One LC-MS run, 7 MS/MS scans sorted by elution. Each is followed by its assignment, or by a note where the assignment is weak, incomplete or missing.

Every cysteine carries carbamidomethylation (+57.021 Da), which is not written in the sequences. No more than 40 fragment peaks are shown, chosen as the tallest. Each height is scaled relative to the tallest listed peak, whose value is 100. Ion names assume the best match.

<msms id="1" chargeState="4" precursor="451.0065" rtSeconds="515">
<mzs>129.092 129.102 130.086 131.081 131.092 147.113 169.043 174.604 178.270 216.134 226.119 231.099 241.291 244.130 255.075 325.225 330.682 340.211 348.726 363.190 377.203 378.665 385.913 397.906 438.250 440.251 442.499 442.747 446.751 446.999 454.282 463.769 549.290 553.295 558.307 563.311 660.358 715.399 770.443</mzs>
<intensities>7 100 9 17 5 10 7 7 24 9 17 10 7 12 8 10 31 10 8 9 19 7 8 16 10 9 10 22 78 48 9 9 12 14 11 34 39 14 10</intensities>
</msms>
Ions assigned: 147.11 -> y1 +K, 377.20 -> y3 +TE, 563.31 -> y5 +SV, 660.36 -> y6 +P, 330.68 -> y6²⁺, 438.25 -> y8²⁺ +SK, 553.30 -> y10²⁺ +TE, 715.40 -> y13²⁺ +PVK, 558.31 -> y15³⁺ +DK, 244.13 -> b2 +KD, 348.73 -> b6²⁺, 463.77 -> b8²⁺ +TE, 129.10 -> y1-H2O, 130.09 -> y1-NH3, 770.44 -> y7-H2O, 226.12 -> b2-H2O, 340.21 -> b6-NH3²⁺, 216.13 -> a2, 446.75 -> p-NH3⁴⁺, 231.10 -> internal TE, 325.23 -> internal KPV, 440.25 -> internal DKPV, 447.00 -> p-NH3⁴⁺ M+1
Top hit: KDKPVKTESKPSVTEK (confident)
Intensity explained: 75%; Backbone bonds with an ion: 9 of 15; Stretches of unproven order: P4-K6, T7-E8, S9-K10, S12-V13, T14-E15

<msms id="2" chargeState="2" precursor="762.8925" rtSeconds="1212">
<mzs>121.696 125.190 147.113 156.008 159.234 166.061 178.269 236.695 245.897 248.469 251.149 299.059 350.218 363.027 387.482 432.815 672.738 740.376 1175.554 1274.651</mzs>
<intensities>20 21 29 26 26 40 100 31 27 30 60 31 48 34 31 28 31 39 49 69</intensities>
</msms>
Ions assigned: 147.11 -> y1 +K, 1175.55 -> y10, 1274.65 -> y11 +V, 251.15 -> b2 +IH, 350.22 -> b3 +V
Top hit: IHVVDEHTGQYVK (fairly confident)
Intensity explained: 33%; Backbone bonds with an ion: 3 of 12; Stretches of unproven order: I1-H2, V4-V12

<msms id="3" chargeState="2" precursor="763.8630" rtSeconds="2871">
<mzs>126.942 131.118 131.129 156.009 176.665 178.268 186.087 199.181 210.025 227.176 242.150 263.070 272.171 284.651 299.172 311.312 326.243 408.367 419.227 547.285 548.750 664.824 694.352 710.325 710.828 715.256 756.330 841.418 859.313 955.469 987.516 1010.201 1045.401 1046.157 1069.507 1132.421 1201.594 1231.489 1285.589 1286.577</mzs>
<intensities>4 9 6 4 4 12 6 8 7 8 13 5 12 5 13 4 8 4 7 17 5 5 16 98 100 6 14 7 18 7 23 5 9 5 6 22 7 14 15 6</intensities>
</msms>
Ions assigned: 419.23 -> y4, 547.29 -> y6 +GA, 694.35 -> y7 +F, 841.42 -> y8 +F, 955.47 -> y9 +N, 1069.51 -> y10 +N, 1285.59 -> y12 +DT, 242.15 -> b2 +LQ
Top hit: LQDTNNFFGAGQSK (confident)
Intensity explained: 16%; Backbone bonds with an ion: 7 of 13; Stretches of unproven order: L1-Q2, D3-T4, G9-A10, G11-K14

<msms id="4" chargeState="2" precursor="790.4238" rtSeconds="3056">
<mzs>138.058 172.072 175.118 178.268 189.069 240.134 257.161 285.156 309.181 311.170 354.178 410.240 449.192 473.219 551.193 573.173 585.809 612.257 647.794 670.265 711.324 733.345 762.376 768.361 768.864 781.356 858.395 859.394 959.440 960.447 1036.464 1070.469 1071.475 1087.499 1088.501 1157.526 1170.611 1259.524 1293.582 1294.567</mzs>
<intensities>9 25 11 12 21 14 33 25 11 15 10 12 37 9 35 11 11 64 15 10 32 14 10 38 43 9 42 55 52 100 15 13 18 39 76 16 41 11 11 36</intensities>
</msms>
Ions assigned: 175.12 -> y1 +R, 1170.61 -> y11, 585.81 -> y11²⁺, 240.13 -> b2 +[-17.0265]-QK, 410.24 -> b4 +VA
Top hit: [-17.0265]-QKVAPLGAELQESAR (tentative)

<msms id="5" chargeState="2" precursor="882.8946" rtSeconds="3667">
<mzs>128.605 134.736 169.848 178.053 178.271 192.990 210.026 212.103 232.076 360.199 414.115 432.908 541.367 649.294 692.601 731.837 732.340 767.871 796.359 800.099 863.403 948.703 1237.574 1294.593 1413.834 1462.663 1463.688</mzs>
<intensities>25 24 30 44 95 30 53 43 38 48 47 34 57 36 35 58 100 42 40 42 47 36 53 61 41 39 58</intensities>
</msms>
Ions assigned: 360.20 -> y3 +GQR, 649.29 -> y6 +SSD, 796.36 -> y7 +F, 1237.57 -> y11, 1294.59 -> y12 +G, 1462.66 -> y14 +PA, 731.84 -> y14²⁺, 232.08 -> b2 +AC, 732.34 -> y14²⁺ M+1
Top hit: ACAPAGPASWFSSDGQR (fairly confident)
Intensity explained: 38%; Backbone bonds with an ion: 7 of 16; Stretches of unproven order: A1-C2, P4-A5, P7-W10, S12-D14, G15-R17

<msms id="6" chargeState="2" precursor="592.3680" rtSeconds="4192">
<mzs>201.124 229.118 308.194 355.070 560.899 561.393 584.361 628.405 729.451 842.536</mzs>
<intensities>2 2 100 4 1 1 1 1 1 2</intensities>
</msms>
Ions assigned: 628.41 -> y6, 729.45 -> y7 +T, 842.54 -> y8 +I, 229.12 -> b2 +DL, 201.12 -> a2
Top hit: DLIITPATVLK (fairly confident)
Intensity explained: 6%; Backbone bonds with an ion: 4 of 10; Stretches of unproven order: D1-L2, P6-K11

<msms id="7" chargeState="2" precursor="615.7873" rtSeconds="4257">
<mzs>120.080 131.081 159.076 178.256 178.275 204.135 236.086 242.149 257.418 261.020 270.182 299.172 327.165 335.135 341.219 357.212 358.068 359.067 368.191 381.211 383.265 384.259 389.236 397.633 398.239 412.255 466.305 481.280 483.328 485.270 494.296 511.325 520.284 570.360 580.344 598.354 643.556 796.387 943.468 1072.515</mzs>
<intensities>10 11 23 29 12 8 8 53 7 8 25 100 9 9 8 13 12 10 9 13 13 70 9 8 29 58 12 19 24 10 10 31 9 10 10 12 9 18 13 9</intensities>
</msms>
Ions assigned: 389.24 -> y3 +LEK, 520.28 -> y4 +M, 796.39 -> y6 +FE, 943.47 -> y7 +F, 1072.52 -> y8 +E, 159.08 -> b2 +SA, 131.08 -> a2, 120.08 -> immonium F
Top hit: SAEFFEMLEK (fairly confident)
Intensity explained: 14%; Backbone bonds with an ion: 5 of 9; Stretches of unproven order: S1-A2, F5-E6, L8-K10

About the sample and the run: The sample analysed here came from Mus musculus. Recorded for this sample: material: brain; time: adult; extract: 80S ribosome (monosome) proteins. The proteins were cleaved with trypsin. For these measurements the instrument was Orbitrap Fusion Lumos and fragmentation was done by HCD.